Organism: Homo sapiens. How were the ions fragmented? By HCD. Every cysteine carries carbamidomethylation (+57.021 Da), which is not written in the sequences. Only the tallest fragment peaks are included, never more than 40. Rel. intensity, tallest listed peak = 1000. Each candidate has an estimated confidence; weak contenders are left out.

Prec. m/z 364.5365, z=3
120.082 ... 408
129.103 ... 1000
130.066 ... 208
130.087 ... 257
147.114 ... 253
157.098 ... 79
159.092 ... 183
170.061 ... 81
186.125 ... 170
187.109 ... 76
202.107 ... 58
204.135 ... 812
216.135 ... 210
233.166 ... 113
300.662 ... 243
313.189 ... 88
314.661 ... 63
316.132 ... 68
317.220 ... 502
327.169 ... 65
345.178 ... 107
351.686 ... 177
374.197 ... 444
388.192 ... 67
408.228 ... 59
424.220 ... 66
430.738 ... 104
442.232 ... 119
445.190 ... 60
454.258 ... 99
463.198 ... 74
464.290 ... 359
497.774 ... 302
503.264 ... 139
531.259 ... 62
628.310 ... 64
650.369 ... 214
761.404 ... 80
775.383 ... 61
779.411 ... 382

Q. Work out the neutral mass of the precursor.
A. 1090.588 Da, from (m/z − 1.00728) × 3.

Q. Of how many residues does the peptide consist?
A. The peptide has 9 residues.

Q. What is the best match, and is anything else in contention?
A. PSKEWFLGK
Estimated probability: 0.99
Close rivals: -

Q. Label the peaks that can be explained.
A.
m/z 120.08: imm(F)
m/z 129.10: y1-H2O
m/z 130.09: y1-NH3
m/z 147.11: y1
m/z 157.10: b3^2+
m/z 159.09: imm(W)
m/z 186.13: y2-H2O
m/z 187.11: y2-NH3
m/z 204.14: y2
m/z 216.14: internal SK
m/z 313.19: b3
m/z 314.66: b5^2+
m/z 316.13: internal EW
m/z 317.22: y3
m/z 327.17: internal SKE-H2O
m/z 345.18: internal SKE
m/z 388.19: b6^2+
m/z 424.22: b4-H2O
m/z 442.23: b4
m/z 445.19: internal EWF-H2O
m/z 454.26: y7^2+
m/z 463.20: internal EWF
m/z 464.29: y4
m/z 497.77: y8^2+
m/z 531.26: internal SKEW
m/z 628.31: b5
m/z 650.37: y5
m/z 761.40: y6-H2O
m/z 775.38: b6
m/z 779.41: y6

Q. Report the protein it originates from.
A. Beta-1,3-glucosyltransferase (B3GLCT, Q6Y288), residues 151 to 159.

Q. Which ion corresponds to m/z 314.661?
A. At m/z 314.661: b5^2+, corresponding to the first 5 residues (PSKEW), charge 2+.